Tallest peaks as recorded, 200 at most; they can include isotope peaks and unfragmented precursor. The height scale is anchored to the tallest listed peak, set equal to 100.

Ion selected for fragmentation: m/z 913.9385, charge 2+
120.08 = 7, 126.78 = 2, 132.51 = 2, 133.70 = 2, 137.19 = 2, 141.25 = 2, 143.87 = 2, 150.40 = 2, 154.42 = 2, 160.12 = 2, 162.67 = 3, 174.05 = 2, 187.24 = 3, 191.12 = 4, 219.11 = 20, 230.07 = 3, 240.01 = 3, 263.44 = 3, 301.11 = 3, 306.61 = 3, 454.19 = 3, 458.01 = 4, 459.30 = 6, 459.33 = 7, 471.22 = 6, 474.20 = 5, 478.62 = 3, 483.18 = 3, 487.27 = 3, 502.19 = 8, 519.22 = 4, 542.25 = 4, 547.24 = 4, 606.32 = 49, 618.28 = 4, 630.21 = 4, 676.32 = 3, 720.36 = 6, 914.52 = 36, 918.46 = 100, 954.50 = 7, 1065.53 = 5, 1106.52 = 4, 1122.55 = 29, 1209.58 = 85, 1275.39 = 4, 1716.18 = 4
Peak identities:
immonium F 120.08
a2 191.12
b2 219.11
int DN 230.07
int ADN 301.11
b5-NH3 502.19
b5 519.22
y5 606.32
b6 618.28
y6 720.36
y8 918.46
y9 1065.53
y10 1122.55
y11 1209.58
First choice: FAADNVSGFPTNPSQFK
Match confidence: near certain, 99%
Runners-up: n/a
Modifications: none
Intensity explained: 69%
Cleavages seen: 8 of 16
Residues the ladder does not order: F1-A2, A3-N5, P10-T11, P13-K17

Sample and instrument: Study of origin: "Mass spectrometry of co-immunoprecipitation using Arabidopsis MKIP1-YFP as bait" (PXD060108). The sample was taken from Arabidopsis thaliana. Sample details: strain: Col-0; extract: anti-YFP co-immunoprecipitate. Protease: trypsin. MS used: Q Exactive. Fragments with a clear isotope pattern were recalculated as singly charged ions.